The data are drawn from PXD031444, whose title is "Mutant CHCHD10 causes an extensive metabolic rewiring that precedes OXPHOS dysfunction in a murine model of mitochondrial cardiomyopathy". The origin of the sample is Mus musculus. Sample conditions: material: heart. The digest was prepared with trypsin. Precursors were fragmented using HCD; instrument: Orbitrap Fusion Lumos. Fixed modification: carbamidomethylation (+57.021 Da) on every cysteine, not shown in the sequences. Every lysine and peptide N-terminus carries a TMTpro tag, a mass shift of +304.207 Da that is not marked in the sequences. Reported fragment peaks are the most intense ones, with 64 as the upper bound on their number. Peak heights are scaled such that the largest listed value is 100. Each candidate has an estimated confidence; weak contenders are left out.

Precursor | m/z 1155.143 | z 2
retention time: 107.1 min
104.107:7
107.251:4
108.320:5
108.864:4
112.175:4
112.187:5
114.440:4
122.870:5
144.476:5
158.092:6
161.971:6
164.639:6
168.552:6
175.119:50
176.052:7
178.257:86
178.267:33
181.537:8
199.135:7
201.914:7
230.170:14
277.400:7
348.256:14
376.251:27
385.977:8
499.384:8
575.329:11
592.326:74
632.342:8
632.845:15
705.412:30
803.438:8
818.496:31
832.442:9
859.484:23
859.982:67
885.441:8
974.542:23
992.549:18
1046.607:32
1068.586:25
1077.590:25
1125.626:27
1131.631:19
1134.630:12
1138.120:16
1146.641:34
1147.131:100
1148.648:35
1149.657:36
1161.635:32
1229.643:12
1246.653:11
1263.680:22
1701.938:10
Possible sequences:
1. ATDLLLDDSLVSLFGNRR [90%]
PTMs: only the fixed ones
Calculated mass: 2308.2711 Da
Matched intensity: 44%
Backbone bonds with an ion: 7 of 17
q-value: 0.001
Taxon: Mus musculus
Precursor neutral mass: 2308.271 Da
Residues the ladder does not order: T2-D3, L6-D7, S9-R17
What each peak is: 158.092 [y1-NH3], 175.119 [y1], 348.256 [a1], 376.251 [b1], 592.326 [b3], 632.342 [y11^2], 705.412 [b4], 818.496 [b5], 832.442 [y7-NH3], 859.484 [y15^2], 1046.607 [b7], 1131.631 [y10-NH3], 1146.641 [precursor-NH3^2], 1148.648 [y10], 1149.657 [y10 13C], 1161.635 [b8], 1246.653 [y11-NH3], 1263.680 [y11]